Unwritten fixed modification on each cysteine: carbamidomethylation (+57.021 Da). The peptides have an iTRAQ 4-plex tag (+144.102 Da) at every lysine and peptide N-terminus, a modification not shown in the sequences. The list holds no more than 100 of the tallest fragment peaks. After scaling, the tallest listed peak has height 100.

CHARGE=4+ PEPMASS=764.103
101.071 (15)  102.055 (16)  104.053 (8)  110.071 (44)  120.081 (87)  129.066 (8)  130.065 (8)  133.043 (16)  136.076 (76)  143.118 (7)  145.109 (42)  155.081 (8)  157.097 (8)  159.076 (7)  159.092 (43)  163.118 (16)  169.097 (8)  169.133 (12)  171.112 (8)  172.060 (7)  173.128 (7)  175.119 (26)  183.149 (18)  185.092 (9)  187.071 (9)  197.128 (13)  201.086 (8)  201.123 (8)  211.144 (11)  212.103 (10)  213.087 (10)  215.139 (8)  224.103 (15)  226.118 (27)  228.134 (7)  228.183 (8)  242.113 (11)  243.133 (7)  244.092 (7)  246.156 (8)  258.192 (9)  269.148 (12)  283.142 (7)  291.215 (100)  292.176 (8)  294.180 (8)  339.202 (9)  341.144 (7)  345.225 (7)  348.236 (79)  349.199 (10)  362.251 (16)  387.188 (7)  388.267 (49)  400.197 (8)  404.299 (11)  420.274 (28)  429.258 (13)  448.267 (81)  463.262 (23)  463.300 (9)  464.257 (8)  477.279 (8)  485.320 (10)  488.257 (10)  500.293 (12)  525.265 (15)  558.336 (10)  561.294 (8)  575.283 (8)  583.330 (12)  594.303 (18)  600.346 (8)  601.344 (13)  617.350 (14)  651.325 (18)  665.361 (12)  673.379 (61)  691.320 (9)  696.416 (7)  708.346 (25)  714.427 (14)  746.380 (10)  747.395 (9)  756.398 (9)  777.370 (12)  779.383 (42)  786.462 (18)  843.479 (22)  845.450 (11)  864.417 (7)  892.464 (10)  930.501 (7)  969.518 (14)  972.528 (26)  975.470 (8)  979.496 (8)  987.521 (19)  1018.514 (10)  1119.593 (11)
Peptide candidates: {"FGVPQIGEFYGATECNCSIANMDGK": "high"}
Theoretical neutral mass: 3052.3972 Da
Matched intensity: 57%
Backbone bonds with an ion: 16 of 24
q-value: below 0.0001
Protein: Long-chain fatty acid transport protein 1 (Slc27a1, Q60714)
Neutral mass: 3052.383 Da
Residues whose order the peaks leave open: P4-Q5, Y10-C17
Fragment ions: y(1) at 291.22 | imm. F at 120.08 | b(3) at 448.27 | y(2) at 348.24 | imm. Y at 136.08 | b(5) at 673.38 | intact tag at 145.11 | y(6) at 779.38 | a(3) at 420.27 | int. PQ at 226.12 | b(8) at 972.53 | y(5) at 708.35 | y(3) at 463.26 | b(7) at 843.48 | b(6) at 786.46 | y(4) at 594.30 | imm. C(cam) at 133.04 | imm. E at 102.06 | imm. Q at 101.07 | int. PQIGE at 525.27 | int. VP at 197.13 | int. VP-CO at 169.13 | b(9) at 1119.59 | b(2) at 349.20 | y(7) at 892.46 | int. PQI at 339.20 | int. GE at 187.07 | y(5)-NH3 at 691.32 | y(8) at 979.50 | int. GV at 157.10 | imm. M at 104.05 | int. IG at 171.11 | int. SI at 201.12 | b(1) at 292.18 | int. GA at 129.07 | int. SI-CO at 173.13 | int. IG-CO at 143.12 | int. GE-CO at 159.08

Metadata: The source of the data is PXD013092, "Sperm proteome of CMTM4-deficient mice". Derived from Mus musculus. Experimental condition: material: sperm; itraq mix: Cmtm4 knockout and wild type. The protein sample was treated with trypsin for digestion. MS used: Q Exactive.